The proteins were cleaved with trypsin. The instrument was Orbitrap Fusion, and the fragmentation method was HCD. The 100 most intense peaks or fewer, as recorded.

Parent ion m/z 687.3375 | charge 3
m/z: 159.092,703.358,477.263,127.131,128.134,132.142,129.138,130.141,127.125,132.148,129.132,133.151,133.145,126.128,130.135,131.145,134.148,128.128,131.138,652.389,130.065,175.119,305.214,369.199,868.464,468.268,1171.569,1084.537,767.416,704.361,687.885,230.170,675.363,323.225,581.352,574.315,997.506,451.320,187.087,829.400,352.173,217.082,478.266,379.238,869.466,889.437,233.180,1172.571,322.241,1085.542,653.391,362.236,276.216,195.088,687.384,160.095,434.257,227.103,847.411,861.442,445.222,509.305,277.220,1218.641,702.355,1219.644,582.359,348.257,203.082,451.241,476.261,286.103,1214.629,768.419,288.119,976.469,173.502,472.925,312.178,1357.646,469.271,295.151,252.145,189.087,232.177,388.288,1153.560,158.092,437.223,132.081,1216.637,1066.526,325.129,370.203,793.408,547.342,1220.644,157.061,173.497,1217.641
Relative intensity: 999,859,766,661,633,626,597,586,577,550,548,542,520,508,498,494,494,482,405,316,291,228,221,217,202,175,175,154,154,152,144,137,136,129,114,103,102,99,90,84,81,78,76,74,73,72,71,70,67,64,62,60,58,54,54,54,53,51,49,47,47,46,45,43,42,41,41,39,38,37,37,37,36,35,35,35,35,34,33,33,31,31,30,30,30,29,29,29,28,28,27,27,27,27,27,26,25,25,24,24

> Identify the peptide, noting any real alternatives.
{"(tmtpro)-GDPEWSSETDALVGHR": "99%"}

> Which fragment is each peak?
126.128 [tag reporter]; 127.125 [tag reporter]; 127.131 [tag reporter]; 128.128 [tag reporter]; 128.134 [tag reporter]; 129.132 [tag reporter]; 129.138 [tag reporter]; 130.135 [tag reporter]; 130.141 [tag reporter]; 131.138 [tag reporter]; 131.145 [tag reporter]; 132.142 [tag reporter]; 132.148 [tag reporter]; 133.145 [tag reporter]; 133.151 [tag reporter]; 134.148 [tag reporter]; 158.092 [y1-NH3]; 159.092 [imm. W]; 160.095 [imm. W isotope]; 175.119 [y1]; 189.087 [int. SE-CO]; 195.088 [int. GH]; 217.082 [int. SE]; 227.103 [int. PE]; 288.119 [int. TDA]; 295.151 [y2-NH3]; 305.214 [whole tag]; 312.178 [y2]; 352.173 [y3-NH3]; 362.236 [b1]; 369.199 [y3]; 370.203 [y3 isotope]; 451.241 [y4-NH3]; 468.268 [y4]; 469.271 [y4 isotope]; 477.263 [b2]; 478.266 [b2 isotope]; 574.315 [b3]; 581.352 [y5]; 582.359 [y5 isotope]; 652.389 [y6]; 653.391 [y6 isotope]; 675.363 [a4]; 703.358 [b4]; 704.361 [b4 isotope]; 767.416 [y7]; 768.419 [y7 isotope]; 861.442 [a5]; 868.464 [y8]; 869.466 [y8 isotope]; 889.437 [b5]; 976.469 [b6]; 997.506 [y9]; 1066.526 [y10-H2O]; 1084.537 [y10]; 1085.542 [y10 isotope]; 1153.560 [y11-H2O]; 1171.569 [y11]; 1172.571 [y11 isotope]; 1357.646 [y12]

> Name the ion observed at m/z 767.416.
m/z 767.416, ion y7, the last 7 residues (DALVGHR), charge 1+.